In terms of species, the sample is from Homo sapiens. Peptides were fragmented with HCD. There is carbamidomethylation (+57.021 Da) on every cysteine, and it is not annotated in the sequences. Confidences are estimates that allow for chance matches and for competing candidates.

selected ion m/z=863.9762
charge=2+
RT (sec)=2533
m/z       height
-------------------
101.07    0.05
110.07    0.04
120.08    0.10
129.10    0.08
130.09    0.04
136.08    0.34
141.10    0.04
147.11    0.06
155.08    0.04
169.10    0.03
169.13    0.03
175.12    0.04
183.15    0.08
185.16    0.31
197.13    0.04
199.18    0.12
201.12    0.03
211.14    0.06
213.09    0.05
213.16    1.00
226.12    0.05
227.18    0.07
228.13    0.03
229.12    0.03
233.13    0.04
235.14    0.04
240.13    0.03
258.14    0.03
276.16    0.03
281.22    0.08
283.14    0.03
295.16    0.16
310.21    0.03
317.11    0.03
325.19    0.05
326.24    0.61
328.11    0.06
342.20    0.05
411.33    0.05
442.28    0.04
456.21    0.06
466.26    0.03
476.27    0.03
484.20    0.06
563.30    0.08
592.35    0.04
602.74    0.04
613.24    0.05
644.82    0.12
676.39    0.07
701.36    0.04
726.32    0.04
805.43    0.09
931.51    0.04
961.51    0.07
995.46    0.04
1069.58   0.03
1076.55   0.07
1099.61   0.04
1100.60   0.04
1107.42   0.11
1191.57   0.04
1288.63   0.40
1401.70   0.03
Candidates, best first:
#1 LVLLPDDGVELSTVEK | confident, 99%
Modifications: none
Chemical formula: C77H131N17O27
Calculated monoisotopic mass: 1725.9400 Da
Mass error: -1.3 ppm
Taxon: Homo sapiens
Precursor neutral mass: 1725.938 Da
Order taken from the database: L1-V2, G8-V9, T13-V14
Annotation: 213.16 b2, 326.24 b3, 1288.63 y12, 185.16 a2, 644.82 y12^2+, 199.18 internal LL-28, 805.43 y7, 183.15 internal LP-28, 129.10 y1-18, 563.30 y5, 227.18 internal LL, 961.51 y9, 1076.55 y10, 676.39 y6, 211.14 internal LP, 484.20 internal PDDGV, 328.11 internal PDD, 147.11 y1, 613.24 internal PDDGVE, 213.09 internal PD, 342.20 internal VEL, 130.09 y1-17, 701.36 y13^2+, 1191.57 y11, 229.12 internal VE, 476.27 y4, 276.16 y2, 201.12 internal LS, 1401.70 y13, 258.14 y2-18